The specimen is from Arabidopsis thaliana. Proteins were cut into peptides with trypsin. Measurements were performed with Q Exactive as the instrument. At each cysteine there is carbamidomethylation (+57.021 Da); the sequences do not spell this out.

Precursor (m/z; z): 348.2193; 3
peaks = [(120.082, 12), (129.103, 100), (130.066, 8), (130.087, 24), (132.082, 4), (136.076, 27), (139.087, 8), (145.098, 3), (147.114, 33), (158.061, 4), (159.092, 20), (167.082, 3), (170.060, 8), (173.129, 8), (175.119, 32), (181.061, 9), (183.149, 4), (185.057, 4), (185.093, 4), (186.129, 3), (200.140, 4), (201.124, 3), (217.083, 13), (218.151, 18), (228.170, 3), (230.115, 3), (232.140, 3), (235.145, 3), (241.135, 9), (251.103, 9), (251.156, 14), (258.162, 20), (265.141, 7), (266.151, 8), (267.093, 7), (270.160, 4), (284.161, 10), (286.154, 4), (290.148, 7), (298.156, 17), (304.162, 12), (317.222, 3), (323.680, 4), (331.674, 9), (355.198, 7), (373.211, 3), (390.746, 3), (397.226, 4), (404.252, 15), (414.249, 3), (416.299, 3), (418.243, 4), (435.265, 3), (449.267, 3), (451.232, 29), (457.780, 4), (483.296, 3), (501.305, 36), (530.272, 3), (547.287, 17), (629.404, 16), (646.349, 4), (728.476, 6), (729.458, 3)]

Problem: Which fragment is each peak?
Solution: y1 (147.114) | y2 (218.151) | y3 (317.222) | y4 (404.252) | y5 (501.305) | y5^2 (251.156) | y6 (629.404) | y7 (728.476) | y8^2 (457.780) | b3 (414.249) | y1-H2O (129.103) | y1-NH3 (130.087) | y2-H2O (200.140) | y2-NH3 (201.124) | y5-H2O (483.296) | y8-NH3^2 (449.267) | b2-NH3 (298.156) | b3-NH3 (397.226) | internal-PSV-H2O (266.151) | internal-PSV (284.161) | internal-PSVA (355.198) | imm. W (159.092)

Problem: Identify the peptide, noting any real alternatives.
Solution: KWVKPSVAK, 0.99

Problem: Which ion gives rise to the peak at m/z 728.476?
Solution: m/z 728.476 is assigned as y7, that is, the last 7 residues (VKPSVAK), charge 1+.